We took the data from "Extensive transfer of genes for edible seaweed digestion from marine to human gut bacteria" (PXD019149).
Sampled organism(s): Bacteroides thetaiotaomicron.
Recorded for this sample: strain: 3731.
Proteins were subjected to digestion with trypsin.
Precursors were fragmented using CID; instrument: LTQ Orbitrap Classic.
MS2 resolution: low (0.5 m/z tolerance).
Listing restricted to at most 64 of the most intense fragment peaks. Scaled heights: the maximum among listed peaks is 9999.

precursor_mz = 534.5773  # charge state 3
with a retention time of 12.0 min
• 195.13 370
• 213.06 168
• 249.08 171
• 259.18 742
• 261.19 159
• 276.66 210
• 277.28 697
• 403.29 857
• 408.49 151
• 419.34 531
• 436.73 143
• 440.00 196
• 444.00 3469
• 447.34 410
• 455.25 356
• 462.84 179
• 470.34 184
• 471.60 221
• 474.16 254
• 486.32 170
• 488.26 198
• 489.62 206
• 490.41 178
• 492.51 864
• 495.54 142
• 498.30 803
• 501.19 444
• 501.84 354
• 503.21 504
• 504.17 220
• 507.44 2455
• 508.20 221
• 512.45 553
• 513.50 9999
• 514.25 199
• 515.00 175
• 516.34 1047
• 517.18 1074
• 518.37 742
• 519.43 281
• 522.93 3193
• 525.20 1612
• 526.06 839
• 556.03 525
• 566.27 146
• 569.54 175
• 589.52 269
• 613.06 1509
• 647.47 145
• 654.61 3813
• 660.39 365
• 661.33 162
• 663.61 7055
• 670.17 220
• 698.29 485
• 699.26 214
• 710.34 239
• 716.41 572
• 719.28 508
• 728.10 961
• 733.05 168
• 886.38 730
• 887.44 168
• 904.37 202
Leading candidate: M[+15.9949]ETNSHPEAAASNVK
Confidence: 0.99
PTMs: oxidation on M1 | Molecular formula: C64H104N20O26S | Intensity explained: 48% | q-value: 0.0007 | From protein: Mobilization protein MbpC (mbpC, A0A139L179) | Protein positions: 1-15 | Taxon: Bacteroides thetaiotaomicron | Precursor neutral mass: 1600.710 Da
Ion assignments: [(663.61, "y13++"), (654.61, "y13-H2O++"), (444.00, "y9++"), (507.44, "b9++"), (613.06, "y12++ or b12-H2O++"), (728.10, "y14++"), (492.51, "b4"), (498.30, "b9-H2O++"), (259.18, "b2-H2O"), (277.28, "b2"), (716.41, "b6"), (512.45, "y10++"), (556.03, "y11++"), (698.29, "b6-H2O"), (447.34, "y4"), (660.39, "y7"), (589.52, "y6"), (699.26, "b6-H2O isotope"), (661.33, "y7 isotope")]